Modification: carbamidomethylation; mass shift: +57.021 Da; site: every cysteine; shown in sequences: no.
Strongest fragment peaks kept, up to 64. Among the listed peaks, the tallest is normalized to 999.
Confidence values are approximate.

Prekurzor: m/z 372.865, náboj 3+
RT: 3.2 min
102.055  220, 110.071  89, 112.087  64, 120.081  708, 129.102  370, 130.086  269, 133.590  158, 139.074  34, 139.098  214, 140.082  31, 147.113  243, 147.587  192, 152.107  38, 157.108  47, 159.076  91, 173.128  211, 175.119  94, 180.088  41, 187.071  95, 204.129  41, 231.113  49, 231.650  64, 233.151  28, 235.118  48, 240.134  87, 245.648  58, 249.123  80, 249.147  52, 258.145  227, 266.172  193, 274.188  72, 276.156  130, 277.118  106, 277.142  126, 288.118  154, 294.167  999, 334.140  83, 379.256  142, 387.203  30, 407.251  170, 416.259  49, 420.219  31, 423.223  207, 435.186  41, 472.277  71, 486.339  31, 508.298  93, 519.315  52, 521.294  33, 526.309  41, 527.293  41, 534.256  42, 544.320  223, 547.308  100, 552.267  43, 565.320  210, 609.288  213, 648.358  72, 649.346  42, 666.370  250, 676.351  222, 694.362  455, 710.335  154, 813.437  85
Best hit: RHLTGEFEK
Match confidence: 99%
Cleavages seen: 7 of 8; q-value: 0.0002; Measured neutral mass: 1115.573 Da; Residues whose order the peaks leave open: R1-H2
Assigned peaks: 294.167 -> b2, 120.081 -> immonium F, 694.362 -> b6, 129.102 -> y1-H2O, 130.086 -> y1-NH3, 666.370 -> a6, 147.113 -> y1, 258.145 -> y2-H2O, 676.351 -> b6-H2O, 102.055 -> immonium E, 609.288 -> y5, 565.320 -> b5, 423.223 -> y3, 266.172 -> a2, 147.587 -> b2++, 407.251 -> b3, 710.335 -> y6, 288.118 -> int(TGE), 379.256 -> a3, 276.156 -> y2, 277.142 -> b2-NH3, 277.118 -> int(EF), 547.308 -> b5-H2O, 187.071 -> int(GE), 508.298 -> b4, 159.076 -> int(TG), 110.071 -> immonium H, 334.140 -> int(GEF), 249.123 -> int(EF-CO), 112.087 -> immonium R-NH3, 245.648 -> b4-H2O++, 552.267 -> y4, 534.256 -> y4-H2O, 204.129 -> b3++, 435.186 -> int(TGEF), 139.074 -> b2-NH3++

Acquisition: Conditions of this sample: material: cells. Proteins were cut into peptides with trypsin. The peptides were measured on Orbitrap Fusion Lumos.